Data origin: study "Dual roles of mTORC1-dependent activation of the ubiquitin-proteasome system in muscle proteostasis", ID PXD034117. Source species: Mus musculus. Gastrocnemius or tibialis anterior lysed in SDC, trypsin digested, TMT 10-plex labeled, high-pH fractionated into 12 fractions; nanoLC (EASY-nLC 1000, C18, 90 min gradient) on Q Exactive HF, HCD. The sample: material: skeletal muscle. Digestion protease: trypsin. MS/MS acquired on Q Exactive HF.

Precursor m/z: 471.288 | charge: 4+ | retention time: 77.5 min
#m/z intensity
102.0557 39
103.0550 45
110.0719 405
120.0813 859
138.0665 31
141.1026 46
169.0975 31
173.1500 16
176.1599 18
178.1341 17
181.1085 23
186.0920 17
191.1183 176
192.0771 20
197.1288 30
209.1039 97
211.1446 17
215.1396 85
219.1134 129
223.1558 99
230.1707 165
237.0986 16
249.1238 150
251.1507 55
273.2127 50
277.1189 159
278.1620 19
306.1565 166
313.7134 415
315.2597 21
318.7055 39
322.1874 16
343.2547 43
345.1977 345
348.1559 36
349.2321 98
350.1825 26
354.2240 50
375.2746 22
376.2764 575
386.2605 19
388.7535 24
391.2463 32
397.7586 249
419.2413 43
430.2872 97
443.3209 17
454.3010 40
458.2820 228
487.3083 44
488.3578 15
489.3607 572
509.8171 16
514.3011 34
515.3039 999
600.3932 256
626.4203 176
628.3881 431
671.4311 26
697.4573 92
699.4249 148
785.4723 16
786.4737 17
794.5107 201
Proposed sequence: (tmt)-DLGLAFEIPAHIK(tmt) (prob. 99%)
Formula: C83[13C]8H146N18[15N]2O22 | Calculated monoisotopic mass: 1881.1130 Da | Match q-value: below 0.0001 | Taxon: Mus musculus | Measured neutral mass: 1881.123 Da
Peak identities: {"376.2764": "y1 +K(tmt)", "489.3607": "y2 +I", "626.4203": "y3 +H", "313.7134": "y3^2+", "697.4573": "y4 +A", "349.2321": "y4^2+", "794.5107": "y5 +P", "397.7586": "y5^2+", "454.3010": "y6^2+ +I", "345.1977": "b1 +(tmt)-D", "458.2820": "b2 +L", "515.3039": "b3 +G", "628.3881": "b4 +L", "699.4249": "b5 +A", "509.8171": "y7-H2O^2+", "430.2872": "a2", "487.3083": "a3", "600.3932": "a4", "671.4311": "a5", "141.1026": "internal PA-CO", "169.0975": "internal PA", "181.1085": "internal AH-CO", "191.1183": "internal AF-CO", "209.1039": "internal AH", "211.1446": "internal IP", "219.1134": "internal AF", "223.1558": "internal HI-CO", "249.1238": "internal FE-CO", "251.1507": "internal HI", "277.1189": "internal FE", "306.1565": "internal PAH", "322.1874": "internal AHI", "348.1559": "internal AFE", "419.2413": "internal IPAH", "102.0557": "E immonium", "110.0719": "H immonium", "120.0813": "F immonium", "230.1707": "tag ion"}